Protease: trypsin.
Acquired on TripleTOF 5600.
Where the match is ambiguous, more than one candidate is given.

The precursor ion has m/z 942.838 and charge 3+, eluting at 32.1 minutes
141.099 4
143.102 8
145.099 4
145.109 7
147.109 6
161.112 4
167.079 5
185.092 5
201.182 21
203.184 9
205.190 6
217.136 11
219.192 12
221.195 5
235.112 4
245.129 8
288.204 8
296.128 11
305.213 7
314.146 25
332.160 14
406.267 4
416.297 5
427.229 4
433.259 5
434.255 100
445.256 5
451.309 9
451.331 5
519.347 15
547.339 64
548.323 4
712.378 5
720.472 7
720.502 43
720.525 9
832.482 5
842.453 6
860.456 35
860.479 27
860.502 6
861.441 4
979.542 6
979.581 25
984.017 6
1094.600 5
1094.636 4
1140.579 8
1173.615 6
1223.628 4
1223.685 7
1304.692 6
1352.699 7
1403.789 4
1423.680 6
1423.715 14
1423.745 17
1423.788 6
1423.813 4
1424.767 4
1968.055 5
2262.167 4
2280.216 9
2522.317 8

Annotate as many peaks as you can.
434.26 is b1+ | 547.34 is b2+ | 720.50 is y3+ | 860.46 is b5+ | 979.58 is y6+ | 1423.75 is y10+ | 519.35 is a2+ | 332.16 is int. PFS | 451.31 is y1+ | 1140.58 is y18++ | 245.13 is int. PF | 305.21 is cleaved tag | 1352.70 is y9+ | 1173.62 is b8-H2O+ | 842.45 is b5-H2O+ | 984.02 is y15++ | 1304.69 is b9+ | 167.08 is int. PS-H2O | 185.09 is int. PS | 1094.60 is y7+ | 712.38 is y10++ | 406.27 is a1+ | 1403.79 is b10+ | 2262.17 is y18-H2O+

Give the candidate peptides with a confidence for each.
[iTRAQ8plex]-ELPSEPFSLVAEEDSGDLRK[iTRAQ8plex]
Conf.: confident, 99%